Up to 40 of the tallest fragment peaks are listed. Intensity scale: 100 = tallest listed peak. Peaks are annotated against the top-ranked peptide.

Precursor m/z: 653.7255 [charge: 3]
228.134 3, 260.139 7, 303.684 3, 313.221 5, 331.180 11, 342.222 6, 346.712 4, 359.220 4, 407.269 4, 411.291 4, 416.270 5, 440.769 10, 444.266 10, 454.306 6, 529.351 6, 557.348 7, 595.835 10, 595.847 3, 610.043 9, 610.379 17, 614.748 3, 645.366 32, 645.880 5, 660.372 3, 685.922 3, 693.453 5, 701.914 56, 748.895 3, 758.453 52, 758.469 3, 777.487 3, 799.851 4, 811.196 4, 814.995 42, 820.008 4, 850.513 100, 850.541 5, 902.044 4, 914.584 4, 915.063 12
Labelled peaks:
595.835 → y11^2
645.366 → y12^2 +V
701.914 → y13^2 +L
758.453 → y14^2 +I
814.995 → y15^2 +L
850.513 → y16^2 +A
610.043 → y17^3 +K
260.139 → b2 +MK
331.180 → b3 +A
444.266 → b4 +L
557.348 → b5 +I
416.270 → a4
529.351 → a5
313.221 → int KAL
610.379 → y17^3 iso1
Best candidate: MKALILVGGYGTRLRPLT
Confidence: 0.90
Mods: none
Chemical formula: C89H155N25O22S
Theoretical neutral mass: 1958.1499 Da
Error: +2.4 ppm
Matched intensity: 76%
Cleavages seen: 7 of 17
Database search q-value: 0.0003
Protein match: Mannose-1-phosphate guanylyltransferase catalytic subunit beta (Gmppb, Q8BTZ7)
Location: 1-18
Order not shown by the fragments: G8-T18

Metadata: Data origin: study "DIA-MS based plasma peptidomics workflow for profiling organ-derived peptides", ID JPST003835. Species sampled: Mus musculus. The sample: material: kidney; extract: endogenous peptide extract. There was no protease digestion in this experiment. Spectra were acquired on timsTOF HT.